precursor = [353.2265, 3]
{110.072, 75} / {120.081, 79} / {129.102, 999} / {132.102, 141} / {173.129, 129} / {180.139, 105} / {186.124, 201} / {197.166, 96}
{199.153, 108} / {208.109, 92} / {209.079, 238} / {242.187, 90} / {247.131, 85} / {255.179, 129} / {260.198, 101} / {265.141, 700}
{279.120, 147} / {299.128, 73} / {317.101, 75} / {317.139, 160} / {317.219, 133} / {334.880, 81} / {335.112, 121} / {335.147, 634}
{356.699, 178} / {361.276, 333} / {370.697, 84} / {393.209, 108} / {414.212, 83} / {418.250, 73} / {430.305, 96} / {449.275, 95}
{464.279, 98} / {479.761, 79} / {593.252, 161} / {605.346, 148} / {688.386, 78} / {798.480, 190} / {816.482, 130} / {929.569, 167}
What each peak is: 132.102 = y1; 260.198 = y2; 317.219 = y3; 430.305 = y4; 688.386 = y6; 816.482 = y7; 929.569 = y8; 242.187 = b2; 798.480 = b7
Suggested sequence: KLKEELGKL
Certainty: near certain, 99%
Mods: none
Calculated monoisotopic mass: 1056.6543 Da
Error: +3.2 ppm
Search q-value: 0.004
Species: Homo sapiens
Precursor neutral mass: 1056.658 Da

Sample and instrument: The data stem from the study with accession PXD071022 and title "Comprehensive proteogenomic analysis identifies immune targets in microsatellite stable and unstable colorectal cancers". Organism of origin: Homo sapiens. Sample details: material: primary tumor tissue (colon); clinical group: colorectal adenocarcinoma; extract: HLA class I peptides (W6/32 immunoprecipitation). The workflow contained no protease digestion step. Note that the instrument was Orbitrap Ascend.